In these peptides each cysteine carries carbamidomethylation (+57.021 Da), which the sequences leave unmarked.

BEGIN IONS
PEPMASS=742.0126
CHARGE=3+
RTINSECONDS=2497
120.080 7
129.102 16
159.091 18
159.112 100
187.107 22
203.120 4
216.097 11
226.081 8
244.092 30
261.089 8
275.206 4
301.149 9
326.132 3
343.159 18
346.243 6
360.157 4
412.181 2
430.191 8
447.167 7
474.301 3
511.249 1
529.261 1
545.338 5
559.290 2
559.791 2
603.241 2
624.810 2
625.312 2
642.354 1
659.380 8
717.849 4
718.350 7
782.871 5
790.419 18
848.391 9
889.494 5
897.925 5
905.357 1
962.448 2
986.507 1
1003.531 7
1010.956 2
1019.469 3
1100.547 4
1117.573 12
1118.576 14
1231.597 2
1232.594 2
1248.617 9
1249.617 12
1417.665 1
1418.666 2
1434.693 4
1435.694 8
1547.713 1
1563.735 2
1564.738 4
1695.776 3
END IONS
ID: SVNEVMEWMN(+0.98)NVMNAQAKK
ID confidence: fairly high
Modifications: deamidation on N10; Chemical formula: C93H150N26O31S3; Precursor mass error: +1.7 ppm; Bonds covered: 16 of 18; Protein: Heat shock protein 105 kDa (HSPH1, Q92598); Location: 754-772; Residues the ladder does not order: S1-V2
Interpreted peaks: 129.102 [y1-H2O]; 159.091 [Imm-W]; 159.112 [a2]; 187.107 [b2]; 216.097 [internal NE-CO]; 226.081 [internal NE-H2O]; 244.092 [internal NE]; 275.206 [y2]; 301.149 [b3]; 346.243 [y3]; 412.181 [b4-H2O]; 430.191 [b4]; 474.301 [y4]; 511.249 [b5-H2O]; 529.261 [b5]; 545.338 [y5]; 559.791 [y10++]; 625.312 [y11++]; 642.354 [y6-NH3]; 659.380 [y6]; 718.350 [y12++]; 782.871 [y13++]; 790.419 [y7]; 848.391 [y14++]; 889.494 [y8]; 897.925 [y15++]; 962.448 [y16++]; 986.507 [y9-NH3]; 1003.531 [y9]; 1010.956 [y17-NH3++]; 1019.469 [y17++]; 1118.576 [y10]; 1232.594 [y11-NH3]; 1249.617 [y11]; 1418.666 [y12-NH3]; 1435.694 [y12]; 1547.713 [y13-NH3]; 1564.738 [y13]; 1695.776 [y14]

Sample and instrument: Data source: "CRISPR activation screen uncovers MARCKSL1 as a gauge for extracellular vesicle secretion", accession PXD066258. Sampled organism(s): Homo sapiens. The sample was digested using trypsin. MS/MS fragmentation: HCD.